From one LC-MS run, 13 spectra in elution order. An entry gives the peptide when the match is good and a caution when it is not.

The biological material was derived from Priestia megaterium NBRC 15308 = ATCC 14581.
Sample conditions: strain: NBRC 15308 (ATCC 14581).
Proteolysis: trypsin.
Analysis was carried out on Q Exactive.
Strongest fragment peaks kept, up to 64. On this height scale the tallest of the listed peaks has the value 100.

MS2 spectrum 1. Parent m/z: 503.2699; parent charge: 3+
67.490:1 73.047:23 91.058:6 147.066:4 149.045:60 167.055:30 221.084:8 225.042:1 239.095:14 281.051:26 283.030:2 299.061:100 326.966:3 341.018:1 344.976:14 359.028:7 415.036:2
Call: unassigned

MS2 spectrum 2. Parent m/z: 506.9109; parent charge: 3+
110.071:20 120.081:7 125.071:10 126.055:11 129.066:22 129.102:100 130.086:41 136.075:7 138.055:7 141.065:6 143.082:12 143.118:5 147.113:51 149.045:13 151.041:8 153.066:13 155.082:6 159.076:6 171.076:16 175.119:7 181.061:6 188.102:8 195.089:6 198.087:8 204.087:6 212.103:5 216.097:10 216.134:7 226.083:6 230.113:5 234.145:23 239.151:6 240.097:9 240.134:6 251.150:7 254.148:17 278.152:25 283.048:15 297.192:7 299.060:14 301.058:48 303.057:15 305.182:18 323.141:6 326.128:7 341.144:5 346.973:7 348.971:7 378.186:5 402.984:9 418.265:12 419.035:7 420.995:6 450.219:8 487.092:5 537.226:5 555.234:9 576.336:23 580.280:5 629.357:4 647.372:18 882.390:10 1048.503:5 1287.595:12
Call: GAGHMTSTEAGTLASK
Estimated probability: 99%
PTMs: none
Formula: C61H103N19O24S
Mass error: -2.3 ppm
Bond coverage: 8 of 15
Organism: Priestia megaterium
Peak identities: 147.113 = y1, 234.145 = y2, 305.182 = y3, 418.265 = y4, 576.336 = y6, 647.372 = y7, 129.066 = b2, 555.234 = b6, 129.102 = y1-18, 130.086 = y1-17, 216.134 = y2-18, 629.357 = y7-18, 537.226 = b6-18, 212.103 = int(AGT-18), 230.113 = int(AGT), 326.128 = int(GHM), 110.071 = Imm-H

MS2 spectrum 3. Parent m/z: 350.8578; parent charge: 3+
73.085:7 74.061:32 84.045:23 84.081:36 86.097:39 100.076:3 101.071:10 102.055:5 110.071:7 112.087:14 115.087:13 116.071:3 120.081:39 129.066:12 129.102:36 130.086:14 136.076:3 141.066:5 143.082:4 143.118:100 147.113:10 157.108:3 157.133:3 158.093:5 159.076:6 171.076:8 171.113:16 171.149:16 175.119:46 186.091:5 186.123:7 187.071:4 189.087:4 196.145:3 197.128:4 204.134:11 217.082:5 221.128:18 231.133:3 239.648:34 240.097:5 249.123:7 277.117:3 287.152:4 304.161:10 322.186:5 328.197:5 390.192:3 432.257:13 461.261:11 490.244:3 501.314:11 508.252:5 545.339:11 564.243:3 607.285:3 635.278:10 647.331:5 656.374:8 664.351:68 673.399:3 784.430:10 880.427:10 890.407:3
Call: TFEQIKER
Estimated probability: 98%
PTMs: none
Formula: C46H75N13O15
Mass error: +1.0 ppm
Bond coverage: 6 of 7
Organism: Priestia megaterium
Peak identities: 175.119 = y1, 304.161 = y2, 432.257 = y3, 545.339 = y4, 673.399 = y5, 249.123 = b2, 157.108 = y1-18, 158.093 = y1-17, 656.374 = y5-17, 328.197 = y5-18^2, 784.430 = y6-18, 74.061 = a1, 221.128 = a2, 84.045 = Imm-E-18, 84.081 = Imm-K-17, 86.097 = Imm-L/I, 101.071 = Imm-Q, 102.055 = Imm-E, 112.087 = Imm-R-17, 120.081 = Imm-F

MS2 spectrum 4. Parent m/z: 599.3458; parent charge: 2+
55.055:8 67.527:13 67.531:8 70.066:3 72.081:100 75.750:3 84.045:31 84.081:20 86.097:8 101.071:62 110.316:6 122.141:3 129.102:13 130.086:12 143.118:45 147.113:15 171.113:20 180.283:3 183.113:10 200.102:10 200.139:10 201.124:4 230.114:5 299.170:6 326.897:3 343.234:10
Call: no reliable match

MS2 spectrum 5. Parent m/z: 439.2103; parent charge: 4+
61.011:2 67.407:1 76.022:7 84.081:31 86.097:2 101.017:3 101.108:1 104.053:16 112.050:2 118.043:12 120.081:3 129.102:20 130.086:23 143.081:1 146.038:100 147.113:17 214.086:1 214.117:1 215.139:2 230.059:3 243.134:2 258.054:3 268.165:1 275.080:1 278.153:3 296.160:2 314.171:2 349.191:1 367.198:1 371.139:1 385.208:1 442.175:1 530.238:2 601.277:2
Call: unidentified

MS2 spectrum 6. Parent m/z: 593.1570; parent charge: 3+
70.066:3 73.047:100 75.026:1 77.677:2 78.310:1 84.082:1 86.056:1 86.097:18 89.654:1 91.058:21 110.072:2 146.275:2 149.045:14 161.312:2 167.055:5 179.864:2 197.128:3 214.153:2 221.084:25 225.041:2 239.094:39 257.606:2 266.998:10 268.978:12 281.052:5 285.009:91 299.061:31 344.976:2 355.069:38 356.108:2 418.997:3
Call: not identified

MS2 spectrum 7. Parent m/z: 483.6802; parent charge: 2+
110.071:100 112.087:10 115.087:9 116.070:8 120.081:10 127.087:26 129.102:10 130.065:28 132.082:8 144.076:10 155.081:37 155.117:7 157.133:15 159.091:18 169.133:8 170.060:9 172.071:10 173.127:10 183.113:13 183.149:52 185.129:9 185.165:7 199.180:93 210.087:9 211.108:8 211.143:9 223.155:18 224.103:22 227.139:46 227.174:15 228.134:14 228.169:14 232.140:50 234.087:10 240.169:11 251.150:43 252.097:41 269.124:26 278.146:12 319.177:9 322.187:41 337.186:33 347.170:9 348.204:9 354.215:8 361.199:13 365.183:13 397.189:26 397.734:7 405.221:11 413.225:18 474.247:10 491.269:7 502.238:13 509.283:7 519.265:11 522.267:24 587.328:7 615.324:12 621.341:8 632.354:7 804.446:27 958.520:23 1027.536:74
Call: unidentified

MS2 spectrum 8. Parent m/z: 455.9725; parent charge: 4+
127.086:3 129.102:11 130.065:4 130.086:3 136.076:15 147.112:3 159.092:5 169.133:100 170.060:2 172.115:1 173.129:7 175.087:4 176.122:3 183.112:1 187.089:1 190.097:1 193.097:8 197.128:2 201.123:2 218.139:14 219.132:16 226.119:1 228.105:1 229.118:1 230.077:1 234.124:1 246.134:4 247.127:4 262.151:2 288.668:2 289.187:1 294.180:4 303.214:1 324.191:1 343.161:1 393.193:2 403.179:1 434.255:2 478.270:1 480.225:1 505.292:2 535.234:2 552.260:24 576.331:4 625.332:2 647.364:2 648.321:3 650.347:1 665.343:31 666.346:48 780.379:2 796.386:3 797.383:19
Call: FDKYVAMWNKEDFK
Estimated probability: 35%
Peak identities: 147.112 = y1, 294.180 = y2, 666.346 = y5, 780.379 = y6, 129.102 = y1-18, 130.086 = y1-17, 136.076 = Imm-Y, 159.092 = Imm-W

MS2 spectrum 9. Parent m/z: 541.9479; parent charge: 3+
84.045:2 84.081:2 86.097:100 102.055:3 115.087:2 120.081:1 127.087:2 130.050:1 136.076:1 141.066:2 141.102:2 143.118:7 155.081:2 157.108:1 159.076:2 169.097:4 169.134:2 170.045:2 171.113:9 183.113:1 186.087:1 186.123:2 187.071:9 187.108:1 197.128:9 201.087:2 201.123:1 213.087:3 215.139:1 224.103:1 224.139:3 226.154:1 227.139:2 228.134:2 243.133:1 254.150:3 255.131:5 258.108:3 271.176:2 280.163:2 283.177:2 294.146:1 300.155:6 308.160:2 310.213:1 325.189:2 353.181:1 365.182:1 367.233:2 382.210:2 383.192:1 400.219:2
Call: no peptide assigned

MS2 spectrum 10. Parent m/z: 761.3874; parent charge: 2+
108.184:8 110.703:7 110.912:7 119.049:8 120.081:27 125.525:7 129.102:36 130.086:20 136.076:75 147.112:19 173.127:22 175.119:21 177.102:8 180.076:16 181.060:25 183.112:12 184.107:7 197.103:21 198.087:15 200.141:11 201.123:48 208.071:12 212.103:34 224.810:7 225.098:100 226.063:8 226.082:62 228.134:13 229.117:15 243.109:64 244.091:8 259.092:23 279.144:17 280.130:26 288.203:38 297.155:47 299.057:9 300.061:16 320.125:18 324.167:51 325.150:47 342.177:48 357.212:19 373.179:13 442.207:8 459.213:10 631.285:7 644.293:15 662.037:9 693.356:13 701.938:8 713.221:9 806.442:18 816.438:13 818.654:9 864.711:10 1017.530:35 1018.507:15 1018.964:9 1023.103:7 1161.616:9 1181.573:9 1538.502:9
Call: QNVYPNLGFDQVK
Estimated probability: 95%
PTMs: none
Formula: C69H104N18O21
Mass error: -1.4 ppm
Bond coverage: 6 of 12
Organism: Priestia megaterium
Peak identities: 147.112 = y1, 693.356 = y6, 806.442 = y7, 1017.530 = y9, 243.109 = b2, 342.177 = b3, 129.102 = y1-18, 130.086 = y1-17, 357.212 = y3-17, 225.098 = b2-18, 226.082 = b2-17, 324.167 = b3-18, 325.150 = b3-17, 184.107 = int(PN-28), 200.141 = int(NL-28), 212.103 = int(PN), 228.134 = int(NL), 244.091 = int(DQ), 320.125 = int(GFD), 120.081 = Imm-F, 136.076 = Imm-Y

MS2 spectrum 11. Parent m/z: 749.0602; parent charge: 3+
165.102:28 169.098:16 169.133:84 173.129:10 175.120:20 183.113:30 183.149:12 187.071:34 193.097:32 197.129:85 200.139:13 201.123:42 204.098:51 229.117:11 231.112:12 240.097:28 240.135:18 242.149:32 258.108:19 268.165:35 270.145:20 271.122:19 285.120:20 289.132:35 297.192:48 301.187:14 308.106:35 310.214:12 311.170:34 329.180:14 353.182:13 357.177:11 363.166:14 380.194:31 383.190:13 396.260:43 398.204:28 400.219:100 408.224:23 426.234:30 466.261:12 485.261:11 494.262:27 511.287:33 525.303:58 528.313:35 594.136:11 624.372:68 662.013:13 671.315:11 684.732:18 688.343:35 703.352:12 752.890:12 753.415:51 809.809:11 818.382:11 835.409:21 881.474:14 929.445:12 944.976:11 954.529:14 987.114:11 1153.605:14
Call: no confident match

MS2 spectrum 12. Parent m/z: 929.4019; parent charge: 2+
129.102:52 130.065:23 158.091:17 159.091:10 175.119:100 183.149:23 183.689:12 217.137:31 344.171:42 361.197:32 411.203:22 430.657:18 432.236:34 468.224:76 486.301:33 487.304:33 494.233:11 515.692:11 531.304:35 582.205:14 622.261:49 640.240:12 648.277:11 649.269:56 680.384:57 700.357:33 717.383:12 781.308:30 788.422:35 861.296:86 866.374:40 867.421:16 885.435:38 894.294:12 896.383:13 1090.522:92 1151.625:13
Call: no confident match

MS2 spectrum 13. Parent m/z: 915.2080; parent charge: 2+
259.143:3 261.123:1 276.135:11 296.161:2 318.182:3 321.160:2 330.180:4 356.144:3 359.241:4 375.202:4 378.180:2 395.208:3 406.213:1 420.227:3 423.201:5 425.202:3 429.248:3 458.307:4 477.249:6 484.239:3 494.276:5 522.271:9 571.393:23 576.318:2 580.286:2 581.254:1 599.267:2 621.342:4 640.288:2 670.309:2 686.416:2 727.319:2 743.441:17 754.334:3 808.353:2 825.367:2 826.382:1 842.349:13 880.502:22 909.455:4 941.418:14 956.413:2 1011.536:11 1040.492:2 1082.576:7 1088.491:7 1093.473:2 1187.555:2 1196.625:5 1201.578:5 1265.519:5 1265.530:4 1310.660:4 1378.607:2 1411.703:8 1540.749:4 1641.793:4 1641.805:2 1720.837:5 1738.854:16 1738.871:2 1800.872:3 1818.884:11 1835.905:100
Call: not identified